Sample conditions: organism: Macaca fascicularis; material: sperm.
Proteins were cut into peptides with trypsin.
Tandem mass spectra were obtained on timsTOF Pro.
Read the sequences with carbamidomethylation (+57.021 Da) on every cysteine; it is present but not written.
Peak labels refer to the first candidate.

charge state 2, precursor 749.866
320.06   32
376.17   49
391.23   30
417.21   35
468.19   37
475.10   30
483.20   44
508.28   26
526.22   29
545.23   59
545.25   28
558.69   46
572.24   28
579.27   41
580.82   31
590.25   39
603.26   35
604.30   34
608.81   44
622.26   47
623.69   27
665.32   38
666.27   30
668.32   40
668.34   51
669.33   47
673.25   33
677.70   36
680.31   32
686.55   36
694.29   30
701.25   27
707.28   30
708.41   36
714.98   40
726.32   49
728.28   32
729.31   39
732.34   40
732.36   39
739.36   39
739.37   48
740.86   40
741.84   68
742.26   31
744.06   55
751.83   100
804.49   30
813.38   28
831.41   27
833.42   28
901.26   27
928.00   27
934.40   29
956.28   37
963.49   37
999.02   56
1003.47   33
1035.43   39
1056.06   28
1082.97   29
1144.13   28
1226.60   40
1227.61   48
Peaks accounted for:
391.23 → y3 +KPF
668.34 → y6 +GGY
739.37 → y7 +A
831.41 → b8
604.30 → y12-H2O^2
813.38 → b8-H2O
740.86 → precursor-H2O^2
Peptide: CLTQSGIAGGYKPF, 45%
Measured neutral mass: 1497.717 Da